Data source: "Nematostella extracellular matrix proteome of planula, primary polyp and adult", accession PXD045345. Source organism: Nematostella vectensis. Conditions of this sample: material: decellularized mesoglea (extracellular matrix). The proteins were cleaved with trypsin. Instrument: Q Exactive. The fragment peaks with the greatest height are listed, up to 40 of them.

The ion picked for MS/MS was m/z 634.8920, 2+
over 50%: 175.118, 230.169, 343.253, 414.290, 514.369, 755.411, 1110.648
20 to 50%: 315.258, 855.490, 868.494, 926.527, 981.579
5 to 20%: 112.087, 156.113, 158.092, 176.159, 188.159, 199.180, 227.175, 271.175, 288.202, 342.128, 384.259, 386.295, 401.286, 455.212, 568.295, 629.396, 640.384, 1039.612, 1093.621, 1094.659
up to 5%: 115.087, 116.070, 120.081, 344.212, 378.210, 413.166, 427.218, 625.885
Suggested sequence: [TMT6plex]-LAPEDILLR
Confidence: 99%
Mods: a TMT 6/10/11-plex tag on the N-terminus
Calculated mass: 1267.7703 Da
Error: -0.7 ppm
Bond coverage: 7 of 8
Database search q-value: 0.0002
Protein match: Calponin-homology (CH) domain-containing protein (NEMVEDRAFT_v1g217852, A7SUX1)
Taxon: Nematostella vectensis
Fragment annotation: 112.087 (immonium R-NH3); 158.092 (y1-NH3); 175.118 (y1); 199.180 (int. IL-CO); 227.175 (int. IL); 230.169 (cleaved tag); 271.175 (y2-NH3); 288.202 (y2); 315.258 (a1); 342.128 (int. PED); 343.253 (b1); 384.259 (y3-NH3); 386.295 (a2); 401.286 (y3); 413.166 (int. APED); 414.290 (b2); 455.212 (int. PEDI); 514.369 (y4); 568.295 (int. PEDIL); 625.885 (precursor-H2O^2); 629.396 (y5); 640.384 (b4); 755.411 (b5); 855.490 (y7); 868.494 (b6); 926.527 (y8); 981.579 (b7); 1094.659 (b8)